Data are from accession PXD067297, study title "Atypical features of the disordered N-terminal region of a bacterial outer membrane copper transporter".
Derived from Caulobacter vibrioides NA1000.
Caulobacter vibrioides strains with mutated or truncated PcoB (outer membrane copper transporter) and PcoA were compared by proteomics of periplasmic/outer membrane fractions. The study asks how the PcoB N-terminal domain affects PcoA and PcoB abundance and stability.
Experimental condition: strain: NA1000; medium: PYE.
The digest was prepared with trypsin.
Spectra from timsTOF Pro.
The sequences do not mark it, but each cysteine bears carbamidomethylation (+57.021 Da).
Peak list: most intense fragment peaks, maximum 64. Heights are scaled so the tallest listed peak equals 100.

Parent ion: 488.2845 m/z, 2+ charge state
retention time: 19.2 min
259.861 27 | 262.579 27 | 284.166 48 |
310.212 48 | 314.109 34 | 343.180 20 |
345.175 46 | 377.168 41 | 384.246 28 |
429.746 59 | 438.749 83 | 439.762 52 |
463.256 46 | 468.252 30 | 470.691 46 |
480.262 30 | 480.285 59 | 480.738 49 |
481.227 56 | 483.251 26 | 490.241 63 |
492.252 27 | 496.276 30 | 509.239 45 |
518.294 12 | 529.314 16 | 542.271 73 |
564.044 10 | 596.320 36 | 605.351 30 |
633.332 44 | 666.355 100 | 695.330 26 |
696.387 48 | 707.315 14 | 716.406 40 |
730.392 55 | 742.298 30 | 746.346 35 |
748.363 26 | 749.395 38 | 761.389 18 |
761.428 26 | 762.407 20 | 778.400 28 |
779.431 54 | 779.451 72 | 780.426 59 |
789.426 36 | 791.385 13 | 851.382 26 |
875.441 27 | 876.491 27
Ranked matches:
  VPLADPVHK	almost certain, 98%
Modifications: none
Precursor error: -0.5 ppm
Backbone bonds with an ion: 4 of 8
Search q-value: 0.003
Fragment annotation: 310.212 (b3), 429.746 (y8-H2O++), 438.749 (y8++), 496.276 (b5), 666.355 (y6), 761.428 (y7-H2O), 762.407 (y7-NH3), 779.431 (y7), 876.491 (y8)